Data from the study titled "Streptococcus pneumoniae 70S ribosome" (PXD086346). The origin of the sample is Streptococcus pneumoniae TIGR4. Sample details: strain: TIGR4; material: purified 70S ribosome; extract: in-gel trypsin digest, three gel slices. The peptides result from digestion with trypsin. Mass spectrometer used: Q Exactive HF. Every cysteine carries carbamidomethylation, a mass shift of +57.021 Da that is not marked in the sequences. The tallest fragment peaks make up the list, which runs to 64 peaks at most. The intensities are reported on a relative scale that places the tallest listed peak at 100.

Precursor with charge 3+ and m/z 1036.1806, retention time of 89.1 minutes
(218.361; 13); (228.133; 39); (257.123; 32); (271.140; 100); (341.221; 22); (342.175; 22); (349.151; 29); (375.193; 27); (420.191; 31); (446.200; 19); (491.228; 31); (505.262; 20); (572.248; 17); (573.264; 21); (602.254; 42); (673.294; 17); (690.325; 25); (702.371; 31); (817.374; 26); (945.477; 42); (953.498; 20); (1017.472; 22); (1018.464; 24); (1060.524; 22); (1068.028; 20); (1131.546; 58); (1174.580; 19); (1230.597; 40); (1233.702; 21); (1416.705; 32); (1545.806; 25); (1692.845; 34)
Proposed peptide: AQAAYNAAVIAANNAFEWVADKDNENVVK [strong, 90%]
Mods: none | Mass error: +1.4 ppm | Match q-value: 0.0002 | Source protein: Cell wall surface anchor family protein (SP_0463, A0A0H2UNM7) | Protein positions: 526-554 | Measured neutral mass: 3105.520 Da | Residues the ladder does not order: A1-A3, Y5-A7, A8-A15, F16-E17, W18-V19, D21-D23, N24-K29
Identified fragments:
* 257.12 = int. NAA
* 271.14 = b3
* 342.18 = b4
* 349.15 = int. AYN
* 602.25 = b6-NH3
* 673.29 = b7-NH3
* 690.33 = b7
* 702.37 = y6
* 1060.52 = y9
* 1131.55 = y10
* 1416.71 = y12
* 1692.85 = y14